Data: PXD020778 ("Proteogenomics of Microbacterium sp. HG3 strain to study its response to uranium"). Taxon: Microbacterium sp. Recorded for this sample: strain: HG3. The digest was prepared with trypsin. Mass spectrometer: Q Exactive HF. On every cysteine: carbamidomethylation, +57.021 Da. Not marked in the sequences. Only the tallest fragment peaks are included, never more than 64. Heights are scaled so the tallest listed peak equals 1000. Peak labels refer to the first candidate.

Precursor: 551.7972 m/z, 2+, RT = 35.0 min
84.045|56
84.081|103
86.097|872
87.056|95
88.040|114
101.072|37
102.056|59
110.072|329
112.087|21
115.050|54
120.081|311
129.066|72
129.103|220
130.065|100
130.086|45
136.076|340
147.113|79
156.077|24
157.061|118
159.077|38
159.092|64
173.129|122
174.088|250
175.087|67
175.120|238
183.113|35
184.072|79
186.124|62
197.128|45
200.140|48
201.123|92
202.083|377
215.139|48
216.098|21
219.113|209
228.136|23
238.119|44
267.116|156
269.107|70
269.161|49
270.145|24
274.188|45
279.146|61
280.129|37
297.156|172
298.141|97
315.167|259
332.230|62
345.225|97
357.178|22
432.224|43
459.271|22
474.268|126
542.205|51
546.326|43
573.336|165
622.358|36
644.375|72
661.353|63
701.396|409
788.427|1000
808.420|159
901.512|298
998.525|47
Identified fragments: y1 +R at 175.12, y2 +V at 274.19, y3 +A at 345.23, y4 +E at 474.27, y5 +V at 573.34, y6 +A at 644.38, y7 +G at 701.40, y8 +S at 788.43, y9 +L at 901.51, b2 +NS at 202.08, b3 +L at 315.17, b2-H2O at 184.07, b3-H2O at 297.16, b3-NH3 at 298.14, a1 at 87.06, a2 at 174.09, internal-GA-CO at 101.07, internal-GA at 129.07, internal-SL-CO at 173.13, internal-SL-H2O at 183.11, internal-SL at 201.12, internal-SGA at 216.10, internal-GAV at 228.14, internal-GAVE at 357.18, imm E-H2O at 84.05, imm L/I at 86.10, imm E at 102.06, imm R-NH3 at 112.09
First choice: NSLSGAVEAVR
P(correct): 0.99
PTMs: none | Formula: C45H79N15O17 | Theoretical neutral mass: 1101.5778 Da | Mass error: +1.8 ppm | Matched intensity: 61% | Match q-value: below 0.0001 | Protein match: 2,3,4,5-tetrahydropyridine-2,6-dicarboxylate N-succinyltransferase (dapD, A0AAD3ZZT7) | Measured neutral mass: 1101.580 Da | Order not shown by the fragments: N1-S2